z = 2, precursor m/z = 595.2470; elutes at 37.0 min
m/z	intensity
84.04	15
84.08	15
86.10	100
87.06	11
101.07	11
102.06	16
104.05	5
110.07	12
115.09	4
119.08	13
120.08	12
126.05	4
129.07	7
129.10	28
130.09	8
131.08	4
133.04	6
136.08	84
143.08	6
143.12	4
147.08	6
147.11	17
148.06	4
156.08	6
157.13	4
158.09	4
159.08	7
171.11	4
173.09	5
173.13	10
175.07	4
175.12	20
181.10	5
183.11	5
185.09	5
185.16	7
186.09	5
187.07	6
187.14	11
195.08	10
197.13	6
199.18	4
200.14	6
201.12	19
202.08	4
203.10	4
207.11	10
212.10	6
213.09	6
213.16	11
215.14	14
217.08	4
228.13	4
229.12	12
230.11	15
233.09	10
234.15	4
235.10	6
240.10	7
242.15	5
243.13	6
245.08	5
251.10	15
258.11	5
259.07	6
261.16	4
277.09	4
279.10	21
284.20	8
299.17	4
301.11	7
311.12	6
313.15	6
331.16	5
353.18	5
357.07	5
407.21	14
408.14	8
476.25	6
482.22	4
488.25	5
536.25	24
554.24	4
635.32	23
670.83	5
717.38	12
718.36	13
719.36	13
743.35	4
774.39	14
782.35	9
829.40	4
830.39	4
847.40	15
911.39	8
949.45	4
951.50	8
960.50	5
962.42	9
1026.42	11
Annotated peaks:
ion	m/z
y1	175.12
y3	407.21
y4	536.25
y5	635.32
y6	782.35
y7	911.39
y8	1026.42
b2	279.10
b3	408.14
y1-NH3	158.09
y7-CH4SO	847.40
y8-CH4SO	962.42
a2	251.10
imm E-H2O	84.04
imm E	102.06
imm M	104.05
imm Y	136.08
Candidate: YDEM(+15.99)VETMR (0.99)
Molecular formula: C48H76N12O19S2
Monoisotopic mass: 1188.4791 Da
Error: +0.3 ppm
Bond coverage: 7 of 8
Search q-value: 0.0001
Source protein: 14-3-3 protein (GL50803_006430, E2RU97)
Protein's organism: Giardia intestinalis

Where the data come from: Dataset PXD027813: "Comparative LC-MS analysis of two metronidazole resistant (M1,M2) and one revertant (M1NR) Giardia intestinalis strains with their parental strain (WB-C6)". organism=Giardia lamblia ATCC 50803. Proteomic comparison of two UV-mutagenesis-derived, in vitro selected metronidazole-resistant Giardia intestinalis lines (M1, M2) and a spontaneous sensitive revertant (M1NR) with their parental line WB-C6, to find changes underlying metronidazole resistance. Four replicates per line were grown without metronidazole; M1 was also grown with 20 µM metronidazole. Conditions of this sample: material: trophozoite cells; medium: TYI-S-33; strain: WB-C6; genotype: parental, metronidazole sensitive. enzyme=trypsin. Acquisition details: instrument Q Exactive Plus, fragmentation HCD.